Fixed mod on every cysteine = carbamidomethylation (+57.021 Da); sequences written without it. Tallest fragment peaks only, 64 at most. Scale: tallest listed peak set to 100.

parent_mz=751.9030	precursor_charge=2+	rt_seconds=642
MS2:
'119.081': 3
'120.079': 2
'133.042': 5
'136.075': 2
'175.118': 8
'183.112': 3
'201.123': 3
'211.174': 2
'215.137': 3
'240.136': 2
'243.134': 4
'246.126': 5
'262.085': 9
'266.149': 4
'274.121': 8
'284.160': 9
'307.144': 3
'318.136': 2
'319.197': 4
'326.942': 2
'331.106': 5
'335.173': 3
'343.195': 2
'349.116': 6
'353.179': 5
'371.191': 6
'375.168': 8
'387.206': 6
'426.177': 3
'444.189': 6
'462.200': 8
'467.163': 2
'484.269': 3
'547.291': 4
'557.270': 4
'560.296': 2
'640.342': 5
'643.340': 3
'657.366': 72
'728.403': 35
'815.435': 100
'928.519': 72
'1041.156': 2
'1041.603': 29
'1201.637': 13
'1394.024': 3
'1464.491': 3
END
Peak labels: {"133.042": "imm(C(cam))", "175.118": "y1", "183.112": "b2-H2O", "201.123": "b2", "246.126": "internal CL-CO", "262.085": "internal TC", "274.121": "internal CL", "284.160": "b3-H2O", "331.106": "internal STC-H2O", "349.116": "internal STC", "375.168": "internal TCL", "387.206": "internal CLL", "444.189": "b4-H2O", "462.200": "b4", "557.270": "b5-H2O", "640.342": "y6-NH3", "657.366": "y6", "728.403": "y7", "815.435": "y8", "928.519": "y9", "1041.603": "y10", "1201.637": "y11"}
First choice: LSTCLLSAPSGIQR, probability 99%
PTMs: only the fixed ones; Formula: C63H111N19O21S; Monoisotopic mass: 1501.7923 Da; Measured neutral mass: 1501.791 Da; Order not shown by the fragments: L1-S2, P9-Q13

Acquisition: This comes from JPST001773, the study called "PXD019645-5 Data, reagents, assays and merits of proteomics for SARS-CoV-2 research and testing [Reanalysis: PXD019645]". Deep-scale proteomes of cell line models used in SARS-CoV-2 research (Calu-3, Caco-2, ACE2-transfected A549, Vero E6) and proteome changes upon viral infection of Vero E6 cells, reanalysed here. Digestion protease: trypsin. Tandem mass spectra were obtained on Orbitrap Fusion Lumos.